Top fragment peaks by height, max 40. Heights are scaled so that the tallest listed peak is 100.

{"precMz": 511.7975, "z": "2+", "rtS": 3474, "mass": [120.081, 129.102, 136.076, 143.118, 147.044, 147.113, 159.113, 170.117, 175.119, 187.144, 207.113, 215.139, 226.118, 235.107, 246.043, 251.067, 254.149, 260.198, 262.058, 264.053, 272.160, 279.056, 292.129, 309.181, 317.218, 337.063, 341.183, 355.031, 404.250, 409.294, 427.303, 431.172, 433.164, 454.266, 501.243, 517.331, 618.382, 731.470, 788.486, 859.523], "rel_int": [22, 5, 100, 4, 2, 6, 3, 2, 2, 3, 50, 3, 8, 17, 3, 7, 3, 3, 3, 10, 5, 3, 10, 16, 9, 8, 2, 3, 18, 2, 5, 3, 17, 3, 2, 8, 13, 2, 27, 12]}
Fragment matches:
136.076,immonium Y
207.113,a(2)+
788.486,y(8)+
404.250,y(4)+
235.107,b(2)+
618.382,y(6)+
859.523,y(9)+
292.129,b(3)+
317.218,y(3)+
517.331,y(5)+
147.113,y(1)+
272.160,GLT internal
129.102,y(1)-H2O+
254.149,GLT-H2O internal
215.139,LT internal
187.144,LT-CO internal
260.198,y(2)+
731.470,y(7)+
Leading candidate: YAGLTISGLK
Certainty: near certain, 99%
Modifications: none
Formula: C47H79N11O14
Precursor error: -0.3 ppm
Explained intensity: 69%
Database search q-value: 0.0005
Protein: Phenylalanine--tRNA ligase beta subunit (pheT, A0A918QBQ8)
Protein positions: 224-233
Species: Echinicola pacifica
Observed mass: 1021.580 Da

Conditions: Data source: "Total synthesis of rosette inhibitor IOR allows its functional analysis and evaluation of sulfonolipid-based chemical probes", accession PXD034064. For digestion, trypsin was used.